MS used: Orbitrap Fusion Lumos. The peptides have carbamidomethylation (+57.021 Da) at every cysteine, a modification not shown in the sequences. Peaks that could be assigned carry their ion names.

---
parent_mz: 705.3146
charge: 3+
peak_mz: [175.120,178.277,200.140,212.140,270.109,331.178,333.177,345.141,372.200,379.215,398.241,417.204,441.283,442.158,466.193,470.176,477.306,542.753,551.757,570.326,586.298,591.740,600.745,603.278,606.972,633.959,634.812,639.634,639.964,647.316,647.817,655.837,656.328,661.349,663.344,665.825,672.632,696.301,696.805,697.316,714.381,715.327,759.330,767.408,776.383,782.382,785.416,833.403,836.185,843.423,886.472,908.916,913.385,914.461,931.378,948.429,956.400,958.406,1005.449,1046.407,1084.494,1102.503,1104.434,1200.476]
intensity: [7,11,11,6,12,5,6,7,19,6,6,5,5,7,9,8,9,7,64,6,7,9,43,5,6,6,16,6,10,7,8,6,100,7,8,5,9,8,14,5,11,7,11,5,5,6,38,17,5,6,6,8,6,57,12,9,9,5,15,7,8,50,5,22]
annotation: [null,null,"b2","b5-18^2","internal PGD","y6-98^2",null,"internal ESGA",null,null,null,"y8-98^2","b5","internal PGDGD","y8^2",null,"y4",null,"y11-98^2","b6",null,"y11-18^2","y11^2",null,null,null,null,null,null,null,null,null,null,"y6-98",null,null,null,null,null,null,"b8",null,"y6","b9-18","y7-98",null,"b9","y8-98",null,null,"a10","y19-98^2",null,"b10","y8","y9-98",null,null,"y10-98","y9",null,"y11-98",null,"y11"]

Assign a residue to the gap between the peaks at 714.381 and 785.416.
gap=71.035; residue=alanine (A); residue mass=71.037

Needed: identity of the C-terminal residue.
The residue is lysine (K).

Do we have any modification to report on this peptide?
Yes. Modification(s): phosphorylation on S16.

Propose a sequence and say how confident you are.
AKAGLESGAEPGDGDS[Phospho]DTTKK - 0.90

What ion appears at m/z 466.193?
The ion at m/z 466.193 is y8^2, corresponding to the last 8 residues (GDSDTTKK), charge 2+.

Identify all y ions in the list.
y4, y6, y8, y9 and y11.

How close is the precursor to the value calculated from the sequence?
That is an error of +0.3 ppm, since the calculated m/z is 705.3144.